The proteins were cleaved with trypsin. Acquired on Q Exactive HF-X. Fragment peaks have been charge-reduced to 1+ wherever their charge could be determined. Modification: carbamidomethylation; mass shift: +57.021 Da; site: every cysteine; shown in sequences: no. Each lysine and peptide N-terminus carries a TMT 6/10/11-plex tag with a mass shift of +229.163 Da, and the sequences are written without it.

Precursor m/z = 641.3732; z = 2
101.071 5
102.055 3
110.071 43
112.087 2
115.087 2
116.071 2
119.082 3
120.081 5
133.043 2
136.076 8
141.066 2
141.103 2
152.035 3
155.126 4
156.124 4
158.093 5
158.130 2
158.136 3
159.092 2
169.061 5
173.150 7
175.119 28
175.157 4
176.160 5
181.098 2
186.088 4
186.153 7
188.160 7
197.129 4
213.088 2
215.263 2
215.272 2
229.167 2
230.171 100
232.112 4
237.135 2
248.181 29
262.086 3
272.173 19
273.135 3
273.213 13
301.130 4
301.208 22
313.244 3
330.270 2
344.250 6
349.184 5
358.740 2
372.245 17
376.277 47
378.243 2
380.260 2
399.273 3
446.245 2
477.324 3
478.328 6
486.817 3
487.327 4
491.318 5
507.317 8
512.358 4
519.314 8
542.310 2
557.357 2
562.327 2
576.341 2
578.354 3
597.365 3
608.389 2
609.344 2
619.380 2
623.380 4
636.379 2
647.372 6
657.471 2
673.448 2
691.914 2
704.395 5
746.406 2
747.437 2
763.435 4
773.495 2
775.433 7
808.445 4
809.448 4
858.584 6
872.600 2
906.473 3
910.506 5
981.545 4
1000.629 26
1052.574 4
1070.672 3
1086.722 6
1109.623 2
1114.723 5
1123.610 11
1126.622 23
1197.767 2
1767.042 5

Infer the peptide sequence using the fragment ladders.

Precursor at m/z 641.3732 and 2+, hence neutral mass 1280.732 Da.

y series | from C-terminus | start H2O + H+ (19.018):
y1 376.277: +357.259 = K(+229.16)
y2 507.317: +131.040 = M
y3 578.354: +71.037 = A
y5 763.435: +185.081 = a gap consistent with A + N, or G + Q
y6 910.506: +147.071 = F
y7 981.545: +71.039 = A
Remaining mass between the last y ion and MH+: 300.19 = A with the terminal +229.16

b ions: N-terminus first, starting mass one proton (1.007):
b1 301.208: +300.201 = A with the terminal +229.16
b2 372.245: +71.037 = A
b3 519.314: +147.069 = F
b4 647.372: +128.058 = Q
b5 704.395: +57.023 = G
b6 775.433: +71.038 = A
b7 906.473: +131.040 = M
From the last b ion up to MH+ less water: 357.26 = K(+229.16)

It matches AAFQGAMK, which is 1280.732 Da by calculation.

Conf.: confident
Fragment annotation: 101.071 immonium Q, 120.081 immonium F, 230.171 intact tag, 273.213 a1, 301.208 b1, 344.250 a2, 372.245 b2, 376.277 y1, 491.318 a3, 507.317 y2, 519.314 b3, 578.354 y3, 619.380 a4, 647.372 b4, 704.395 b5, 746.406 y5-NH3, 747.437 a6, 763.435 y5, 775.433 b6, 906.473 b7, 910.506 y6, 981.545 y7